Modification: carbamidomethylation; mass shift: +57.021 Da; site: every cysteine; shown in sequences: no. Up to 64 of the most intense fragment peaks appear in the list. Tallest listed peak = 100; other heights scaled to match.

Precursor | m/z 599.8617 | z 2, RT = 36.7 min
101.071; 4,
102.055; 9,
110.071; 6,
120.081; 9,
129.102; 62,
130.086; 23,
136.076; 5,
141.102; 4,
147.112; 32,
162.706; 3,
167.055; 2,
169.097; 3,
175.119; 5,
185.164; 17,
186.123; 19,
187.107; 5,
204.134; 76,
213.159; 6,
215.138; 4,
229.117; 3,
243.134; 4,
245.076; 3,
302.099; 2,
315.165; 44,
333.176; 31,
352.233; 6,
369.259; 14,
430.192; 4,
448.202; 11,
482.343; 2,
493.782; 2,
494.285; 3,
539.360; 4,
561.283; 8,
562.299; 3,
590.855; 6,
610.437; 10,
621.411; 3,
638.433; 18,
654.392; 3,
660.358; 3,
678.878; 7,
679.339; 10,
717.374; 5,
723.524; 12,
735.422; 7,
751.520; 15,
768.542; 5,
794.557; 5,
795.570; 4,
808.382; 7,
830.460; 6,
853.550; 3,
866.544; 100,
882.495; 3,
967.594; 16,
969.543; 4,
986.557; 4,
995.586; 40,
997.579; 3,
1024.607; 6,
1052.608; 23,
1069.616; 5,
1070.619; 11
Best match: LVRIGVLDEGK [firm]
Formula: C53H95N15O16
Precursor mass error: +0.6 ppm
Share of listed intensity explained: 84%
Protein match: Small ribosomal subunit protein uS4 (RPS9, P46781)
Residues: 81-91
Stretches of unproven order: L1-V2
Peaks accounted for:
101.071; 4 (?),
102.055; 9 (imm. E),
110.071; 6 (?),
120.081; 9 (?),
129.102; 62 (y(1)-H2O),
130.086; 23 (y(1)-NH3),
136.076; 5 (?),
141.102; 4 (?),
147.112; 32 (y(1)),
162.706; 3 (?),
167.055; 2 (?),
169.097; 3 (?),
175.119; 5 (?),
185.164; 17 (a(2)),
186.123; 19 (y(2)-H2O),
187.107; 5 (y(2)-NH3),
204.134; 76 (y(2)),
213.159; 6 (b(2)),
215.138; 4 (?),
229.117; 3 (internal-LD),
243.134; 4 (?),
245.076; 3 (internal-DE),
302.099; 2 (internal-DEG),
315.165; 44 (y(3)-H2O),
333.176; 31 (y(3)),
352.233; 6 (b(3)-NH3),
369.259; 14 (b(3)),
430.192; 4 (y(4)-H2O),
448.202; 11 (y(4)),
482.343; 2 (b(4)),
493.782; 2 (y(9)++),
494.285; 3 (?),
539.360; 4 (b(5)),
561.283; 8 (y(5)),
562.299; 3 (?),
590.855; 6 (prec-H2O++),
610.437; 10 (a(6)),
621.411; 3 (b(6)-NH3),
638.433; 18 (b(6)),
654.392; 3 (?),
660.358; 3 (y(6)),
678.878; 7 (?),
679.339; 10 (?),
717.374; 5 (y(7)),
723.524; 12 (a(7)),
735.422; 7 (?),
751.520; 15 (b(7)),
768.542; 5 (?),
794.557; 5 (?),
795.570; 4 (?),
808.382; 7 (?),
830.460; 6 (y(8)),
853.550; 3 (?),
866.544; 100 (b(8)),
882.495; 3 (?),
967.594; 16 (a(9)),
969.543; 4 (y(9)-NH3),
986.557; 4 (y(9)),
995.586; 40 (b(9)),
997.579; 3 (?),
1024.607; 6 (a(10)),
1052.608; 23 (b(10)),
1069.616; 5 (?),
1070.619; 11 (?)

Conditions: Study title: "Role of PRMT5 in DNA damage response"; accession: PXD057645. In terms of species, the sample is from Homo sapiens. Sample conditions: treatment: untreated. Digestion enzyme: trypsin. Data were collected with HCD fragmentation on Orbitrap Exploris 240.